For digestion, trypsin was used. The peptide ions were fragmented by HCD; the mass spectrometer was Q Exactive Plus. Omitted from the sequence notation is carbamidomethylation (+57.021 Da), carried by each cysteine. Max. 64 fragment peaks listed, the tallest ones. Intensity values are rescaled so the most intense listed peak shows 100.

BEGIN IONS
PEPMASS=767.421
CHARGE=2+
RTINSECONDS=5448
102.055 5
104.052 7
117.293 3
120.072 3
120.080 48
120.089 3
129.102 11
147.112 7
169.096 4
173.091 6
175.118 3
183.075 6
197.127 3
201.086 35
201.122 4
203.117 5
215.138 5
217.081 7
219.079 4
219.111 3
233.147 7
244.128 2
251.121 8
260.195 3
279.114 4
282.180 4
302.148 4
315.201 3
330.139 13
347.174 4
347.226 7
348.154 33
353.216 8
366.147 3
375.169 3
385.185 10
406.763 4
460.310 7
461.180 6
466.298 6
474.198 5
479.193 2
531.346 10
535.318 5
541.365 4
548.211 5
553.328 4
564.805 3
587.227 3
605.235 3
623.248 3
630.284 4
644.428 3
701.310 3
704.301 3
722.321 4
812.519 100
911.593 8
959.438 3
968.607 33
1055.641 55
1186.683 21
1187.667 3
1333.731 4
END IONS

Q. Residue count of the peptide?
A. 15 residues long.

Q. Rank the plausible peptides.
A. EAFMSGVPAIALSLK
Estimated probability: 99%

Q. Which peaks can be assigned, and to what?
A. 147.112 = y1, 260.195 = y2, 347.226 = y3, 460.310 = y4, 531.346 = y5, 644.428 = y6, 812.519 = y8, 406.763 = y8^2, 911.593 = y9, 968.607 = y10, 1055.641 = y11, 1186.683 = y12, 201.086 = b2, 348.154 = b3, 479.193 = b4, 623.248 = b6, 129.102 = y1-18, 183.075 = b2-18, 330.139 = b3-18, 461.180 = b4-18, 548.211 = b5-18, 605.235 = b6-18, 704.301 = b7-18, 102.055 = a1, 173.091 = a2, 169.096 = int. PA, 197.127 = int. VP, 201.122 = int. LS, 219.079 = int. MS, 219.111 = int. AF, 244.128 = int. SGV, 251.121 = int. FM-28, 279.114 = int. FM, 282.180 = int. PAI, 353.216 = int. PAIA, 366.147 = int. FMS, 375.169 = int. MSGV, 466.298 = int. PAIAL, 553.328 = int. PAIALS, 104.052 = immonium M, 120.080 = immonium F

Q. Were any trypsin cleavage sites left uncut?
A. No site was missed.

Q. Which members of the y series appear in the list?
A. y1, y2, y3, y4, y5, y6, y8, y9, y10, y11 and y12.

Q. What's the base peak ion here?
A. Ion y8 is the peak at m/z 812.519: the last 8 residues (PAIALSLK), charge 1+.